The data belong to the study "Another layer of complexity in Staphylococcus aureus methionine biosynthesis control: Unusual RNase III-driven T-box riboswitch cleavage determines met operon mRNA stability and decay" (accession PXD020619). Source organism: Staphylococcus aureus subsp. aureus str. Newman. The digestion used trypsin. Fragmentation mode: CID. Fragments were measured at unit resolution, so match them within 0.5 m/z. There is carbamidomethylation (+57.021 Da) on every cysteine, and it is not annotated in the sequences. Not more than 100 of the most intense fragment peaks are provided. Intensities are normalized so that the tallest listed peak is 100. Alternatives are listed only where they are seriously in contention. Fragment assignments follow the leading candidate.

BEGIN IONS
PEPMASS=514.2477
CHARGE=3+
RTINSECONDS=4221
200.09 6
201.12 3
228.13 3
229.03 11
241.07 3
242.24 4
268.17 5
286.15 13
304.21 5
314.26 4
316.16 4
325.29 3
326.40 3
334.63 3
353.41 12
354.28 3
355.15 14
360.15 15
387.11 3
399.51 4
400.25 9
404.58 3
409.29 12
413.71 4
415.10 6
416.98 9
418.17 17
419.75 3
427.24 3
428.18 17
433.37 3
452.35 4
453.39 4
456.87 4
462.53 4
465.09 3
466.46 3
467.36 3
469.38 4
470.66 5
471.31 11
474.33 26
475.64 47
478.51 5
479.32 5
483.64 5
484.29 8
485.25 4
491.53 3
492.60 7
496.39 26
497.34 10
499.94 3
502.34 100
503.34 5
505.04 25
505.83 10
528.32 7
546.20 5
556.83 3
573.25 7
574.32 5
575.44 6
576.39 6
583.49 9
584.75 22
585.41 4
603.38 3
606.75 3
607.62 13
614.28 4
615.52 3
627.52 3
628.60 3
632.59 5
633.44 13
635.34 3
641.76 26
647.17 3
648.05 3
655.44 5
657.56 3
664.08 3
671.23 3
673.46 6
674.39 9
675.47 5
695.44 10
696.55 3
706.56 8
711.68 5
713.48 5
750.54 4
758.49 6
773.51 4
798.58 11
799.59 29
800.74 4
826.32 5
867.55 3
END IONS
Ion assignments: y2 (286.15), y4 (471.31), y5 (607.62), y8^2 (475.64), y10^2 (584.75), y11^2 (641.76), b3-H2O (355.15), b7-H2O^2 or y7-H2O^2 (409.29), b7^2 or y7^2 (418.17), y9-H2O^2 or b4-H2O (502.34)
Best match: EENFADEVK[Label:13C(6)15N(2)]GQMK[Label:13C(6)15N(2)] - 99%
Formula: C52[13C]12H101N13[15N]4O24S
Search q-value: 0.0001
Protein match: Elongation factor Ts (tsf, A6QGF7)
Position in protein: 281-293
Species: Staphylococcus aureus
Observed mass: 1539.721 Da
Order taken from the database: F4-A5, D6-V8, G10-Q11, M12-K13